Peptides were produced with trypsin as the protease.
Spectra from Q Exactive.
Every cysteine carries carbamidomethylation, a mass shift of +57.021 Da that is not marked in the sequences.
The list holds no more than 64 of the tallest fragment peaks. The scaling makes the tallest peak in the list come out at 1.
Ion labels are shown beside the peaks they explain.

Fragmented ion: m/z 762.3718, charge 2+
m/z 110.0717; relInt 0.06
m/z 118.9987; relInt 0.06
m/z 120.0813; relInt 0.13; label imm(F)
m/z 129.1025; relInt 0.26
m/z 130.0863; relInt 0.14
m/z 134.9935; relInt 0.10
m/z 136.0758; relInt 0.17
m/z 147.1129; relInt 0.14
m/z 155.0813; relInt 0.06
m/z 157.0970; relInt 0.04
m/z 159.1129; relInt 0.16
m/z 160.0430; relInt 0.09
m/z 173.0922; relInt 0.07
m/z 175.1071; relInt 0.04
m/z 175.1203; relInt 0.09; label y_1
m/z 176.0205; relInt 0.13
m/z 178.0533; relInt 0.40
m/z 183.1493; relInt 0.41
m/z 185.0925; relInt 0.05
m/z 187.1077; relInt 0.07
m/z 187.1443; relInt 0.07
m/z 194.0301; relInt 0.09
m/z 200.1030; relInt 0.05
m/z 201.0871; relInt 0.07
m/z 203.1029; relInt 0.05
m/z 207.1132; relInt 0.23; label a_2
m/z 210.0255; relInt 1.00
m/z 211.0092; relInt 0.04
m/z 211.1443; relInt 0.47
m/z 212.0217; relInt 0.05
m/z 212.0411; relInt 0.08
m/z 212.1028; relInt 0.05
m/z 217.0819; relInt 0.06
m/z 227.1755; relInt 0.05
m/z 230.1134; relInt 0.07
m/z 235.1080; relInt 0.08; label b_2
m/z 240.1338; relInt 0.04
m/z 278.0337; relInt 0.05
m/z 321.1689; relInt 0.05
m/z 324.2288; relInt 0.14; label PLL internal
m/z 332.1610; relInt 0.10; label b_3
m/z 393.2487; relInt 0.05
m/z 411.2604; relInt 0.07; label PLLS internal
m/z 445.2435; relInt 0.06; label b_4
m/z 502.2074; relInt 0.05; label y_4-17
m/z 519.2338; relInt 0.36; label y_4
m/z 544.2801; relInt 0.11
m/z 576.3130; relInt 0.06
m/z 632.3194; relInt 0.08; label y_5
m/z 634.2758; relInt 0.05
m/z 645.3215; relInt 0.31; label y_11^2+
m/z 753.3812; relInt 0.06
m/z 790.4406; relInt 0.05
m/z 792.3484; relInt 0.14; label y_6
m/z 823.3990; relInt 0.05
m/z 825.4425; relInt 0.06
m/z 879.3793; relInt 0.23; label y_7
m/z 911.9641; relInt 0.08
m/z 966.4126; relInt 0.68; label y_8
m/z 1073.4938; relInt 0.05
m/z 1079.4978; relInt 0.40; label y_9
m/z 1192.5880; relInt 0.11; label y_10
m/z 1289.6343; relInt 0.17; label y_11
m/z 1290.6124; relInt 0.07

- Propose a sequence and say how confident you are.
  SFPLLSSCLPCSR 99%

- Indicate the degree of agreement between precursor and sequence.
  Expected m/z 762.3709; deviation +1.2 ppm.

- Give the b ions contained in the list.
  b2, b3 and b4.

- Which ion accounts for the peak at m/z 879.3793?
  m/z 879.3793 = y_7; the last 7 residues (SCLPCSR), charge 1+.